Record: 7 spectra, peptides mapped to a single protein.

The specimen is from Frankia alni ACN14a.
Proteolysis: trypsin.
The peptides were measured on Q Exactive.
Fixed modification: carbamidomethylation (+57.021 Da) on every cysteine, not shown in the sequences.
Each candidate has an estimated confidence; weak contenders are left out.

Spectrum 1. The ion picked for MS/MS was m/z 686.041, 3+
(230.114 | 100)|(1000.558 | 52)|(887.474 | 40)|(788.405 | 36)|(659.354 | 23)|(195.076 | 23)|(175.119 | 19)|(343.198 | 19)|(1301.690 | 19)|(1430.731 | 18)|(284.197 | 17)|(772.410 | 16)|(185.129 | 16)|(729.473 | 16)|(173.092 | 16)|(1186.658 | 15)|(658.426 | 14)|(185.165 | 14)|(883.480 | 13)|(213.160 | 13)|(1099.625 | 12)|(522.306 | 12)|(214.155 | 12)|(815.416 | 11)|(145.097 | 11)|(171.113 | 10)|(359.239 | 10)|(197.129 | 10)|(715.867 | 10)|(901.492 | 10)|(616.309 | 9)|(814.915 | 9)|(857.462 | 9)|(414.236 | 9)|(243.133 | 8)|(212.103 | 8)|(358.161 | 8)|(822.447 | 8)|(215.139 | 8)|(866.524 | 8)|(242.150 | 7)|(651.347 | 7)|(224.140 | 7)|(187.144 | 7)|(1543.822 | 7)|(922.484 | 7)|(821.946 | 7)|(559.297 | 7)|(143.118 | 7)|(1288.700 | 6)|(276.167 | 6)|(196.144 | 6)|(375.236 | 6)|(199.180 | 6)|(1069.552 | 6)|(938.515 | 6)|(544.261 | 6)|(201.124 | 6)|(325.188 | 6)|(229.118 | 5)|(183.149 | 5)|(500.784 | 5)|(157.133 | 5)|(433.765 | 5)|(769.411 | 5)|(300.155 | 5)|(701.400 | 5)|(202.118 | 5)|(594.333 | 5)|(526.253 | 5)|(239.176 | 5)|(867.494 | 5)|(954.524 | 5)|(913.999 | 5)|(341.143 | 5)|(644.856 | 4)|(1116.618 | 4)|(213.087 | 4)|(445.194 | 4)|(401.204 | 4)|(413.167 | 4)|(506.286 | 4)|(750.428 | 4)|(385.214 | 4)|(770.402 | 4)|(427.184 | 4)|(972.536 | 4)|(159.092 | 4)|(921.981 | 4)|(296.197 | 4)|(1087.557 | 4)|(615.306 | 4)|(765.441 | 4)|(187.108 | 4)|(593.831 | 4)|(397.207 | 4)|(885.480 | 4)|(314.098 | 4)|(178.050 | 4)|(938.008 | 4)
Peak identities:
m/z 175.119: y1
m/z 276.167: y2
m/z 375.236: y3
m/z 522.306: y4
m/z 788.405: y6
m/z 887.474: y7
m/z 1000.558: y8
m/z 500.784: y8 2+
m/z 1099.625: y9
m/z 1186.658: y10
m/z 593.831: y10 2+
m/z 1301.690: y11
m/z 651.347: y11 2+
m/z 1430.731: y12
m/z 715.867: y12 2+
m/z 1543.822: y13
m/z 772.410: y13 2+
m/z 821.946: y14 2+
m/z 857.462: y15 2+
m/z 913.999: y16 2+
m/z 230.114: b2
m/z 343.198: b3
m/z 414.236: b4
m/z 770.402: y6-H2O
m/z 212.103: b2-H2O
m/z 213.087: b2-NH3
m/z 325.188: b3-H2O
m/z 397.207: b4-NH3
m/z 202.118: a2
m/z 143.118: internal-AV-CO
m/z 157.133: internal-IA-CO
m/z 171.113: internal-AV
m/z 185.129: internal-IA
m/z 185.165: internal-VL-CO
m/z 187.108: internal-SV
m/z 201.124: internal-VT
m/z 213.160: internal-VL
m/z 214.155: internal-QI-CO
m/z 215.139: internal-LE-CO
m/z 229.118: internal-VE
m/z 242.150: internal-QI
m/z 243.133: internal-LE
m/z 284.197: internal-IAV
m/z 358.161: internal-LED
m/z 445.194: internal-LEDS
m/z 594.333: y10 2+ iso1
m/z 822.447: y14 2+ iso1
Plausible peptides:
1) TQIAVLEDSVLVEHFVTR | 99%

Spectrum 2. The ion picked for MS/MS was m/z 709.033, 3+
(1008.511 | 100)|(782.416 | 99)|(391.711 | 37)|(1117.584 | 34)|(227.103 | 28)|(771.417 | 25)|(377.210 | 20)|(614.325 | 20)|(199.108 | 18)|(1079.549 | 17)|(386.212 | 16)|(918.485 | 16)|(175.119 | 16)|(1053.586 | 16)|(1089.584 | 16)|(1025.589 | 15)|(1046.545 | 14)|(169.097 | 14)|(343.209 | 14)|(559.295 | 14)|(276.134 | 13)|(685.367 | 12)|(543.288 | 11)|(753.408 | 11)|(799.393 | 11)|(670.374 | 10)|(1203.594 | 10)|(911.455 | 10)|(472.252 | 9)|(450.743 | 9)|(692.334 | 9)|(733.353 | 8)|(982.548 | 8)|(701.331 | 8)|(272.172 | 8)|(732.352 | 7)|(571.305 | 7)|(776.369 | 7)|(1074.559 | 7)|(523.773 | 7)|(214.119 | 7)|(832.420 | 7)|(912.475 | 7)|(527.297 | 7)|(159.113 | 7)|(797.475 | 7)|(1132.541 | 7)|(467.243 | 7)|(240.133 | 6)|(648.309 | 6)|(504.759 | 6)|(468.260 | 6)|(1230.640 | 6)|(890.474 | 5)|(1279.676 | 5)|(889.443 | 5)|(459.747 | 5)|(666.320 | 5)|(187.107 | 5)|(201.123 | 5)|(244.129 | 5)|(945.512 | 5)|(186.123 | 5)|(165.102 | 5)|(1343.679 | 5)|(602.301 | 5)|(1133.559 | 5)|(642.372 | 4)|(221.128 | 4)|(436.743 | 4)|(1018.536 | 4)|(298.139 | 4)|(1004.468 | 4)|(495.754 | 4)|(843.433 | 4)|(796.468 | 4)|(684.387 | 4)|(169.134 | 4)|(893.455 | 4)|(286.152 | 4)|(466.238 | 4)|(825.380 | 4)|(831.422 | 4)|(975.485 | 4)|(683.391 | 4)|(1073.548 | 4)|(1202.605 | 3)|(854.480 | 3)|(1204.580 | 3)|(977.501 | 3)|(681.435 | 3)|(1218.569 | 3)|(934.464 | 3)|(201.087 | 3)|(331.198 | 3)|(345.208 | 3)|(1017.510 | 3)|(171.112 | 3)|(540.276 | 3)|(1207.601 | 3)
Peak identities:
m/z 175.119: y1
m/z 272.172: y2
m/z 343.209: y3
m/z 472.252: y4
m/z 543.288: y5
m/z 614.325: y6
m/z 685.367: y7
m/z 782.416: y8
m/z 391.711: y8 2+
m/z 911.455: y9
m/z 1008.511: y10
m/z 504.759: y10 2+
m/z 1079.549: y11
m/z 540.276: y11 2+
m/z 1207.601: y12
m/z 571.305: b5
m/z 286.152: b5 2+
m/z 670.374: b6
m/z 771.417: b7
m/z 386.212: b7 2+
m/z 918.485: b8
m/z 459.747: b8 2+
m/z 1046.545: b9
m/z 523.773: b9 2+
m/z 1117.584: b10
m/z 559.295: b10 2+
m/z 1343.679: b12
m/z 893.455: y9-H2O
m/z 495.754: y10-H2O 2+
m/z 753.408: b7-H2O
m/z 377.210: b7-H2O 2+
m/z 450.743: b8-H2O 2+
m/z 982.548: b9-CH4SO
m/z 1053.586: b10-CH4SO
m/z 1279.676: b12-CH4SO
m/z 642.372: a6
m/z 1089.584: a10
m/z 169.097: internal-AP
m/z 171.112: internal-VA
m/z 199.108: internal-PE-CO
m/z 201.087: internal-AE
m/z 201.123: internal-VT
m/z 214.119: internal-AAA
m/z 227.103: internal-PE
m/z 240.133: internal-PAA
m/z 276.134: internal-FQ
m/z 298.139: internal-APE
Plausible peptides:
1) RPVAM(ox)VTFQAPEPAAAEAPR | 99%
Likely also present: SVGVELVGETNPSK (2+), giving b2 187.107, b3 244.129, y3 331.198, y7 732.352, y8 831.422, y10 1073.548

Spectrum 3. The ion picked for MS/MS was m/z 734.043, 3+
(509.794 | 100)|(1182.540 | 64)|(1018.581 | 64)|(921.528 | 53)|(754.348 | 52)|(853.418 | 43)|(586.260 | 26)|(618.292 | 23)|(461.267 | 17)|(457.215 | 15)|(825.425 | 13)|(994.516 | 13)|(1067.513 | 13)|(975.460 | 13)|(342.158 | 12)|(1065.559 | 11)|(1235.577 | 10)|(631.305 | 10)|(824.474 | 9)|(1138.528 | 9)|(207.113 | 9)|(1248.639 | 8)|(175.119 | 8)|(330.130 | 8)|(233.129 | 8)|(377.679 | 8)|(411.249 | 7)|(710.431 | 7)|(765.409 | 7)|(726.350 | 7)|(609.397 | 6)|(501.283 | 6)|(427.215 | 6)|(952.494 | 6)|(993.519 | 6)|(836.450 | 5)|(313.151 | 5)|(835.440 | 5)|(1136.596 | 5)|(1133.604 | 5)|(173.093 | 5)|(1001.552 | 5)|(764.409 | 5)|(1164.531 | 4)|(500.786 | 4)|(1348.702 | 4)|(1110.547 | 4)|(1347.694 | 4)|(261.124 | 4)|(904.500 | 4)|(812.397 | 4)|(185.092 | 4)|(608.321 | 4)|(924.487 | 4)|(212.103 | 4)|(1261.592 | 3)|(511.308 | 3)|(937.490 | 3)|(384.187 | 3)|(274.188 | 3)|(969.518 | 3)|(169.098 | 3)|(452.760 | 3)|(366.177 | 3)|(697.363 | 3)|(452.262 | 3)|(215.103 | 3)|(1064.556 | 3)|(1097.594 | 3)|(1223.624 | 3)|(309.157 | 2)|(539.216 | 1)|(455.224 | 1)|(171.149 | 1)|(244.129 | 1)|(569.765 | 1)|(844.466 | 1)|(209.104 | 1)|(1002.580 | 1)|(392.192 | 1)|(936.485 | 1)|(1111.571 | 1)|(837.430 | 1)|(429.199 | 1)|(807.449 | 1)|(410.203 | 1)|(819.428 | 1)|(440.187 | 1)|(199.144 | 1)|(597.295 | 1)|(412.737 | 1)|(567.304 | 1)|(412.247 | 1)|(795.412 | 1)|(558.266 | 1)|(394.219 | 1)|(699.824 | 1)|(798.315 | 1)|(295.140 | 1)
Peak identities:
m/z 175.119: y1
m/z 274.188: y2
m/z 411.249: y3
m/z 710.431: y6
m/z 824.474: y7
m/z 412.737: y7 2+
m/z 921.528: y8
m/z 461.267: y8 2+
m/z 1018.581: y9
m/z 509.794: y9 2+
m/z 1133.604: y10
m/z 567.304: y10 2+
m/z 1248.639: y11
m/z 1347.694: y12
m/z 457.215: b5
m/z 586.260: b6
m/z 342.158: b7 2+
m/z 754.348: b8
m/z 377.679: b8 2+
m/z 853.418: b9
m/z 427.215: b9 2+
m/z 952.494: b10
m/z 1067.513: b11
m/z 1182.540: b12
m/z 394.219: y3-NH3
m/z 807.449: y7-NH3
m/z 904.500: y8-NH3
m/z 452.262: y8-H2O 2+
m/z 452.760: y8-NH3 2+
m/z 1001.552: y9-NH3
m/z 500.786: y9-H2O 2+
m/z 501.283: y9-NH3 2+
m/z 440.187: b5-NH3
m/z 1164.531: b12-H2O
m/z 1261.592: b13-H2O
m/z 558.266: a6
m/z 726.350: a8
m/z 825.425: a9
m/z 924.487: a10
m/z 169.098: internal-PA
m/z 171.149: internal-VV-CO
m/z 199.144: internal-VV
m/z 212.103: internal-PN
m/z 215.103: internal-VD
m/z 295.140: internal-PNT-H2O
m/z 309.157: internal-PPN
m/z 313.151: internal-PNT
m/z 330.130: internal-VDD
m/z 410.203: internal-PPNT
m/z 429.199: internal-VVDD
m/z 1348.702: y12 iso1
Plausible peptides:
1) RAGGDEPAVVDDPPNTVVHVR | 99%

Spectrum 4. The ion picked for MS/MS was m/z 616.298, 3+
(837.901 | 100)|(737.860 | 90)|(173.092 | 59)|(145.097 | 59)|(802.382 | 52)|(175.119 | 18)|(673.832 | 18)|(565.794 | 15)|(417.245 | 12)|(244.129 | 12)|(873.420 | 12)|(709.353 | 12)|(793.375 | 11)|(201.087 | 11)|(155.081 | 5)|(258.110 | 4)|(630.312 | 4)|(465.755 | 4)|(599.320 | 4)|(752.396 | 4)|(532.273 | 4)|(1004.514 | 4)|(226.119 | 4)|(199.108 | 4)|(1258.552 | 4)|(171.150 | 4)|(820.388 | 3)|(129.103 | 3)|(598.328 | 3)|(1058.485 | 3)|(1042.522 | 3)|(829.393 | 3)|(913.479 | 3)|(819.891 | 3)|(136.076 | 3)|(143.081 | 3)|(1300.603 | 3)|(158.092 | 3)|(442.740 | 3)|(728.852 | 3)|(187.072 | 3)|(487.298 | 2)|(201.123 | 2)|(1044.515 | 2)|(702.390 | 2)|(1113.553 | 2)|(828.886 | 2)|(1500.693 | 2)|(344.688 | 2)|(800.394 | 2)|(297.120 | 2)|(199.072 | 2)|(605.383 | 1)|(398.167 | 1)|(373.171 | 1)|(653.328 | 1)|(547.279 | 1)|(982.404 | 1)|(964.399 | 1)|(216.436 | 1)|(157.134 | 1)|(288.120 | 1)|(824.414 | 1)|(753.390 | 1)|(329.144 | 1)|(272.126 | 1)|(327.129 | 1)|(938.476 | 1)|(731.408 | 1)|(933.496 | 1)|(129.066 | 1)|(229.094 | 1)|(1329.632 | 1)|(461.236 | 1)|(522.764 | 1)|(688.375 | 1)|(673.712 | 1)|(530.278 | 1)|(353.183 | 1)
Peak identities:
m/z 175.119: y1
m/z 417.245: y3
m/z 532.273: y4
m/z 688.375: y5
m/z 344.688: y5 2+
m/z 465.755: y7 2+
m/z 530.278: y8 2+
m/z 565.794: y9 2+
m/z 630.312: y10 2+
m/z 673.832: y11 2+
m/z 709.353: y12 2+
m/z 737.860: y13 2+
m/z 802.382: y14 2+
m/z 837.901: y15 2+
m/z 873.420: y16 2+
m/z 173.092: b2
m/z 244.129: b3
m/z 373.171: b4
m/z 158.092: y1-NH3
m/z 800.394: y6-NH3
m/z 913.479: y7-NH3
m/z 1042.522: y8-NH3
m/z 1113.553: y9-NH3
m/z 1329.632: y11-NH3
m/z 728.852: y13-H2O 2+
m/z 793.375: y14-H2O 2+
m/z 829.393: y15-NH3 2+
m/z 155.081: b2-H2O
m/z 226.119: b3-H2O
m/z 145.097: a2
m/z 129.066: internal-GA
m/z 143.081: internal-AA
m/z 187.072: internal-EG
m/z 201.087: internal-AE
m/z 258.110: internal-AEG
m/z 272.126: internal-AAE
m/z 288.120: internal-ASE
m/z 329.144: internal-AAEG
Plausible peptides:
1) TAAEGASEAELERDIER | 99%

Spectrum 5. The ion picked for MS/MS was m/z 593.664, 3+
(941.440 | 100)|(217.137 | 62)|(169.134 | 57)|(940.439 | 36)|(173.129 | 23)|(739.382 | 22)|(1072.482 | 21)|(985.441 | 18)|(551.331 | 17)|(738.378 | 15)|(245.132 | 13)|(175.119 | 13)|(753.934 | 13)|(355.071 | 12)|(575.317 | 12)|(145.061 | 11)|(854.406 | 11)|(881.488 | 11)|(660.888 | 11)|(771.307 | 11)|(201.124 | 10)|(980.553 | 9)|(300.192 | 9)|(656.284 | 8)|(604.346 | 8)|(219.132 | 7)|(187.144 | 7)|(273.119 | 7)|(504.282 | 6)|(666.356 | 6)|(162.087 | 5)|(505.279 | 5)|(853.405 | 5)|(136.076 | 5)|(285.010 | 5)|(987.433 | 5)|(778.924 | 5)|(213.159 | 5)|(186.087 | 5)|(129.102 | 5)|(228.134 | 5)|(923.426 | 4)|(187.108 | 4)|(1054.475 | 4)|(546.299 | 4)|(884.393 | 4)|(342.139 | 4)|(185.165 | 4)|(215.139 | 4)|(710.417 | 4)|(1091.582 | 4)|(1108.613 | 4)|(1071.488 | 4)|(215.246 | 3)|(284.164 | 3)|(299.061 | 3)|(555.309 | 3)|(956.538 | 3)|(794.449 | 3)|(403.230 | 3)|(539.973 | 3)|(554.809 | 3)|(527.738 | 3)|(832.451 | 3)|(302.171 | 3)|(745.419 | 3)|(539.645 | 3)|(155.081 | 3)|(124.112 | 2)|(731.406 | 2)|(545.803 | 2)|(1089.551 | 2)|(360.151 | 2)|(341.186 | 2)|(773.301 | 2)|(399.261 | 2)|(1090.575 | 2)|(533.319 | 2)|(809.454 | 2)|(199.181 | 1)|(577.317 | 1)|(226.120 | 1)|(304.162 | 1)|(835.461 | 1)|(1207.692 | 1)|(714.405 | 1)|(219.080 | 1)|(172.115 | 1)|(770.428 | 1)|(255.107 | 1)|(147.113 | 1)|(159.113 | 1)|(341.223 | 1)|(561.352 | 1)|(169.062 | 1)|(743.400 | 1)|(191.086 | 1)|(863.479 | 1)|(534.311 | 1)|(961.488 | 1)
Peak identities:
m/z 147.113: y1
m/z 551.331: y5
m/z 666.356: y6
m/z 794.449: y7
m/z 881.488: y8
m/z 980.553: y9
m/z 1108.613: y10
m/z 554.809: y10 2+
m/z 1207.692: y11
m/z 604.346: y11 2+
m/z 660.888: y12 2+
m/z 710.417: y13 2+
m/z 753.934: y14 2+
m/z 145.061: b2
m/z 273.119: b3
m/z 360.151: b4
m/z 129.102: y1-H2O
m/z 219.132: y4-NH3 2+
m/z 863.479: y8-H2O
m/z 1091.582: y10-NH3
m/z 545.803: y10-H2O 2+
m/z 546.299: y10-NH3 2+
m/z 745.419: y14-NH3 2+
m/z 809.454: y15-NH3 2+
m/z 255.107: b3-H2O
m/z 342.139: b4-H2O
m/z 555.309: y10 2+ iso1
Plausible peptides:
1) SGQSVLVQVSKDPIGHK | 99%
Likely also present: IMSDYATVER (2+), giving y1 175.119, b2 245.132, y2 304.162, y3 403.230, y5 575.317, y6 738.378, y7 853.405, y8 940.439

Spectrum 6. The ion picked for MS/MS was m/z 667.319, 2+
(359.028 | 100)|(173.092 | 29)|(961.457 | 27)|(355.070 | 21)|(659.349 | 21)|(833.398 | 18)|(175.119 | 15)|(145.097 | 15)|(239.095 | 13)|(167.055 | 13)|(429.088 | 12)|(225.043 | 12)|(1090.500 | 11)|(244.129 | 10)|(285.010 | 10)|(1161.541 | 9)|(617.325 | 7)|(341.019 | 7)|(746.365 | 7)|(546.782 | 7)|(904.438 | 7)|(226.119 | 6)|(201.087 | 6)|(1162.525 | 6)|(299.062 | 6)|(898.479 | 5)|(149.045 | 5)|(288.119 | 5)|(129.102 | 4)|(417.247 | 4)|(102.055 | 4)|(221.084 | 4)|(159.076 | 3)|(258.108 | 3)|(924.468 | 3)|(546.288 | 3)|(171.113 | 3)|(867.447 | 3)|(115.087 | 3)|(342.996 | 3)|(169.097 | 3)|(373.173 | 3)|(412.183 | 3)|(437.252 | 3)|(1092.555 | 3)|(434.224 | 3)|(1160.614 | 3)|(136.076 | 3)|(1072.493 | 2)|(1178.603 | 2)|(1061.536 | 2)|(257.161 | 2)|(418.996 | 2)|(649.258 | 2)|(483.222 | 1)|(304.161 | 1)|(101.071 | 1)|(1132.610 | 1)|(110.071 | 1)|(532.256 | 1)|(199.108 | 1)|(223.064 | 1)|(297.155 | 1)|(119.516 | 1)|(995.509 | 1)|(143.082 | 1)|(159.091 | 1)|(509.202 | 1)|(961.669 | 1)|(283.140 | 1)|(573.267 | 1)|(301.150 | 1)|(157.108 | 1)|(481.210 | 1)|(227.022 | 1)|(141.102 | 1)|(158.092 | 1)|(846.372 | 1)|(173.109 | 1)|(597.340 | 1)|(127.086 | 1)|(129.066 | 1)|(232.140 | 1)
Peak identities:
m/z 175.119: y1
m/z 304.161: y2
m/z 417.247: y3
m/z 546.288: y4
m/z 617.325: y5
m/z 746.365: y6
m/z 833.398: y7
m/z 904.438: y8
m/z 961.457: y9
m/z 1090.500: y10
m/z 1161.541: y11
m/z 173.092: b2
m/z 244.129: b3
m/z 373.173: b4
m/z 157.108: y1-H2O
m/z 158.092: y1-NH3
m/z 1072.493: y10-H2O
m/z 226.119: b3-H2O
m/z 412.183: b5-H2O
m/z 483.222: b6-H2O
m/z 145.097: a2
m/z 258.108: internal-AEG
m/z 288.119: internal-ASE
m/z 102.055: imm. E
Plausible peptides:
1) TAAEGASEAELER | 90%

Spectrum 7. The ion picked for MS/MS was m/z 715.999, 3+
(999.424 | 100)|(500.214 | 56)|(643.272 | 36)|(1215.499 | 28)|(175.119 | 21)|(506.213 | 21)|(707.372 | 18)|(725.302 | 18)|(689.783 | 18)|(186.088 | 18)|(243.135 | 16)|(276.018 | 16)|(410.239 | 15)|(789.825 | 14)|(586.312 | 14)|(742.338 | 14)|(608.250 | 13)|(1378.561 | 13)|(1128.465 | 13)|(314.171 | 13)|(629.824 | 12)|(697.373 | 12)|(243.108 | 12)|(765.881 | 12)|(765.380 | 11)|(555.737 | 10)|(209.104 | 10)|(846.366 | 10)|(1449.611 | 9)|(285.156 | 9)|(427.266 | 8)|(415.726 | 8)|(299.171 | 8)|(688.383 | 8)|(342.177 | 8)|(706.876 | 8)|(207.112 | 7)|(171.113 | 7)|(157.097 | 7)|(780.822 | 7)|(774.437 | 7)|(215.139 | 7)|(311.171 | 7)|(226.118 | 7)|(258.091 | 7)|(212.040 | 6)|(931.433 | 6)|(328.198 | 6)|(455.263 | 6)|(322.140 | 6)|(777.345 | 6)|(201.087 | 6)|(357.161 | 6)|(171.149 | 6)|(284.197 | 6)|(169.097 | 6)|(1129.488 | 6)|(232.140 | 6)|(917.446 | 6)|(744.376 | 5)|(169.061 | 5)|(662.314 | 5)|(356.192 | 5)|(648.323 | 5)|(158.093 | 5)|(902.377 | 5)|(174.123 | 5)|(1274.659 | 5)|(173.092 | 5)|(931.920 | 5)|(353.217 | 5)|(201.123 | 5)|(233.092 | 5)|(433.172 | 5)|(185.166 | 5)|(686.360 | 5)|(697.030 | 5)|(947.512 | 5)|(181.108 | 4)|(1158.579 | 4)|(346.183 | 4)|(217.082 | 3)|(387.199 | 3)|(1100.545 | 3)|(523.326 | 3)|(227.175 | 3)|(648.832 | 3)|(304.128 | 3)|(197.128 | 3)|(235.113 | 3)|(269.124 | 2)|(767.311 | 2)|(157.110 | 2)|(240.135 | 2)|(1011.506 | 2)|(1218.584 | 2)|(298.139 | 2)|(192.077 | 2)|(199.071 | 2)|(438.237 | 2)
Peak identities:
m/z 175.119: y1
m/z 232.140: y2
m/z 346.183: y3
m/z 506.213: y4
m/z 643.272: y5
m/z 322.140: y5 2+
m/z 742.338: y6
m/z 902.377: y7
m/z 999.424: y8
m/z 500.214: y8 2+
m/z 1128.465: y9
m/z 1215.499: y10
m/z 608.250: y10 2+
m/z 1378.561: y11
m/z 689.783: y11 2+
m/z 1449.611: y12
m/z 725.302: y12 2+
m/z 789.825: y13 2+
m/z 846.366: y14 2+
m/z 157.097: b2
m/z 285.156: b3
m/z 342.177: b4
m/z 455.263: b5
m/z 157.110: y1-H2O
m/z 158.093: y1-NH3
m/z 555.737: y9-H2O 2+
m/z 780.822: y13-H2O 2+
m/z 438.237: b5-NH3
m/z 427.266: a5
m/z 171.113: internal-GL
m/z 173.092: internal-EA-CO
m/z 186.088: internal-GQ
m/z 199.071: internal-SE-H2O
m/z 201.087: internal-EA
m/z 215.139: internal-LE-CO
m/z 217.082: internal-SE
m/z 227.175: internal-LL
m/z 243.108: internal-GQG
m/z 243.135: internal-LE
m/z 258.091: internal-PC
m/z 284.197: internal-GLL
m/z 299.171: internal-QGL
m/z 314.171: internal-LEA
m/z 356.192: internal-GQGL
m/z 357.161: internal-PCV
Plausible peptides:
1) VGQGLLEAYSEPCVHCNGR | 99%

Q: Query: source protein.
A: Ribonuclease E (FRAAL1923, Q0RPG0).

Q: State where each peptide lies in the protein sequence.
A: RPVAMVTFQAPEPAAAEAPR (509-528), RAGGDEPAVVDDPPNTVVHVR (686-706), TQIAVLEDSVLVEHFVTR (770-787), SGQSVLVQVSKDPIGHK (849-865), TAAEGASEAELER (921-933), TAAEGASEAELERDIER (921-937), VGQGLLEAYSEPCVHCNGR (1143-1161).

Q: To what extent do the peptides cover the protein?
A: Sequence coverage is 8% (112 of 1373 residues).